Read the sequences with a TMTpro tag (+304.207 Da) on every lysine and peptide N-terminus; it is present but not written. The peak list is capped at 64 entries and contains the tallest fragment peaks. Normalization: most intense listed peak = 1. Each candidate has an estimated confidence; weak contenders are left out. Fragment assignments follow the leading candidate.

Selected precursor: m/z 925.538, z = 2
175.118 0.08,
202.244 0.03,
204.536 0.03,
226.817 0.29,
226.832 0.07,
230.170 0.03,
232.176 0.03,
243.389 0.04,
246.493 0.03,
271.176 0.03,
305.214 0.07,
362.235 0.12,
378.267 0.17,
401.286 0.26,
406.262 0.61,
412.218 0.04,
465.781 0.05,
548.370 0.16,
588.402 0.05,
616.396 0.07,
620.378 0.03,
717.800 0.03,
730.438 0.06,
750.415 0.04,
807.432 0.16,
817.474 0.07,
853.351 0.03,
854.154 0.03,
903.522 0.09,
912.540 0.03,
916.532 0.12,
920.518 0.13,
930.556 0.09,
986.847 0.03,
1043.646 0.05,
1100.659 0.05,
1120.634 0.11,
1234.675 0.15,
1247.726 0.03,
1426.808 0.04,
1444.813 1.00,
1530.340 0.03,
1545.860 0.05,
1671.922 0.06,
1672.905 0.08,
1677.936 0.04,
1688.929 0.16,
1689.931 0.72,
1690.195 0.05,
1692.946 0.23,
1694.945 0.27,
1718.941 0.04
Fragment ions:
mz,ion
175.12,y1
401.29,y3
750.42,y6
807.43,y7
920.52,y8
1120.63,y10
1234.68,y11
1444.81,y13
406.26,b1
616.40,b3
730.44,b4
817.47,b5
930.56,b6
1043.65,b7
1100.66,b8
1247.73,b9
271.18,y2-NH3
1426.81,y13-H2O
912.54,b6-H2O
1545.86,b12-NH3
378.27,a1
588.40,a3
916.53,p-H2O++
412.22,PLNS internal
305.21,whole tag
Shortlist:
* TPLNSIIGFSDILR: high, 99%
PTMs: only the fixed ones
Elemental formula: C78[13C]7H141N19[15N]2O24
Monoisotopic mass: 1849.0634 Da
Explained intensity: 56%
Backbone bonds with an ion: 10 of 13
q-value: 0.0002
From protein: histidine kinase (Bd3779, Q6MGY7)
Organism: Bdellovibrio bacteriovorus
Order not shown by the fragments: P2-L3, S10-D11

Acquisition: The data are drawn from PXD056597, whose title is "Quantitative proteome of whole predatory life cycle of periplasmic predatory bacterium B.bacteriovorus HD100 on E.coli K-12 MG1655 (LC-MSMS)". The sample comes from Bdellovibrio bacteriovorus HD100. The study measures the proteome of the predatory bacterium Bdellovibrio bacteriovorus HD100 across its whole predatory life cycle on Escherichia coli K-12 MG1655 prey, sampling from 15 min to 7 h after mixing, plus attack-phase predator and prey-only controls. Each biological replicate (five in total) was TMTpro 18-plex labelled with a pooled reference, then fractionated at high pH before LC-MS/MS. Experimental condition: strain: HD100 and K-12 MG1655; material: cell pellet; genotype: wild type; medium: Ca/HEPES buffer. Digestion was done with trypsin. The mass spectrometer used for acquisition was Orbitrap Fusion Lumos.